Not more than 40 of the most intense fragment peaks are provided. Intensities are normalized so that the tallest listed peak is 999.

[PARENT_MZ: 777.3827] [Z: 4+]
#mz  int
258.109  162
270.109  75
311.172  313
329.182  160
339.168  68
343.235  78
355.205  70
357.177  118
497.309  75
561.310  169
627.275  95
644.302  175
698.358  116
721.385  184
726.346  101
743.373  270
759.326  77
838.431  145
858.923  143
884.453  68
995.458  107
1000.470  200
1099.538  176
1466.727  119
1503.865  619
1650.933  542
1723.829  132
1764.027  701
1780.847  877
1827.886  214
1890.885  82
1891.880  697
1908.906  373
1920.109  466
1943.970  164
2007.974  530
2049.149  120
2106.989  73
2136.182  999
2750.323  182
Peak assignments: 561.310: y5; 698.358: y6; 995.458: y8; 1466.727: y13; 1723.829: y16; 1780.847: y17; 1908.906: y18; 2007.974: y19; 2750.323: y26; 258.109: b3; 357.177: b4; 1000.470: b10; 1099.538: b11; 497.309: y5-CH4SO; 1890.885: y18-H2O; 1891.880: y18-NH3; 1943.970: y19-CH4SO; 339.168: b4-H2O; 329.182: a4; 270.109: internal-PDG; 644.302: internal-PDGLFN
Proposed sequence: EAGVPDGLFNVVQGGAETGSLLC[+57.0215]HHPM[+15.9949]VAK (90%)
Precursor mass error: +0.2 ppm
Matched intensity: 47%
Cleavages seen: 11 of 29
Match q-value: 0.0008
Organism: Danio rerio
Residues whose order the peaks leave open: E1-G3, P5-N10, G15-E17, T18-L22, C23-H24, P26-K30

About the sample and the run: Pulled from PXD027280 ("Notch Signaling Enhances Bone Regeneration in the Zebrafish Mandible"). Species sampled: Danio rerio. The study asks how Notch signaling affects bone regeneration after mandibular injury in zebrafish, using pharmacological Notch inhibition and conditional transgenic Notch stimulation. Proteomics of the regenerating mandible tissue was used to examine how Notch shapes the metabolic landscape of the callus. Recorded for this sample: material: regenerating mandible tissue. The peptides come from proteins digested with trypsin. Tandem mass spectra were obtained on Q Exactive HF. Charge deconvolution was applied to those fragments whose charge was readable.